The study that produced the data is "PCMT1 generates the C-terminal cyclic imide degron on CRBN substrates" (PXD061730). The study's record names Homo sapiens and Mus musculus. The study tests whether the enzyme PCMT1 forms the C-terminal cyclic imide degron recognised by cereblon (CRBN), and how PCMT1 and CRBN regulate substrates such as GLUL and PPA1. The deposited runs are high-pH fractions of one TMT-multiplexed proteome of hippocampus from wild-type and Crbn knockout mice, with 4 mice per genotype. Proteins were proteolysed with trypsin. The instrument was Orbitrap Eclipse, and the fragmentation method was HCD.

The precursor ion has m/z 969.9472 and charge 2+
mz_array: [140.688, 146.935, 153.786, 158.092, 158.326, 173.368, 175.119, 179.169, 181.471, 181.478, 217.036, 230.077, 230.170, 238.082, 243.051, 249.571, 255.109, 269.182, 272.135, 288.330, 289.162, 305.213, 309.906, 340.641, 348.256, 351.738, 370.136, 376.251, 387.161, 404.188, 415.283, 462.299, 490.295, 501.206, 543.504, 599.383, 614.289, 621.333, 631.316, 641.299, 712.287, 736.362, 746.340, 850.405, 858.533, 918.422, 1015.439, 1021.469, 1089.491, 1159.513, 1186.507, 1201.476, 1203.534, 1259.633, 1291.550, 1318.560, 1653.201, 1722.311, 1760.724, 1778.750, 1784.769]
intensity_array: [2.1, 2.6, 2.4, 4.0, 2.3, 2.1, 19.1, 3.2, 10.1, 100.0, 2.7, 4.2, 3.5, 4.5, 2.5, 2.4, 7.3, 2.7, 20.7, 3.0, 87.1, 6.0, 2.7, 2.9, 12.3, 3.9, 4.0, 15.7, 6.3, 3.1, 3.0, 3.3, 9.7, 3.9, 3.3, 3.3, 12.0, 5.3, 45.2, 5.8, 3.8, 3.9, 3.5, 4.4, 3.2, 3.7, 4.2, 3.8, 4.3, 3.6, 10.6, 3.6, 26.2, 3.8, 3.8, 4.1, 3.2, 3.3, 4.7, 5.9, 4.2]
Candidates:
#1 [TMTpro]-ANMDNGNATDINDNR (prob. 99%)
Modified residues: a TMTpro tag on the N-terminus; Share of listed intensity explained: 60%; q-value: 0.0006; Order not shown by the fragments: G6-N7, A8-T9, I11-N12
Ion assignments:
  175.119 y1
  289.162 y2
  404.188 y3
  631.316 y5
  746.340 y6
  918.422 y8
  1089.491 y10
  1203.534 y11
  1318.560 y12
  376.251 b1
  490.295 b2
  621.333 b3
  736.362 b4
  850.405 b5
  1021.469 b7
  158.092 y1-NH3
  272.135 y2-NH3
  387.161 y3-NH3
  501.206 y4-NH3
  614.289 y5-NH3
  1015.439 y9-NH3
  1186.507 y11-NH3
  1291.550 b10-NH3
  348.256 a1
  462.299 a2
  230.077 internal-DN
  305.213 tag ion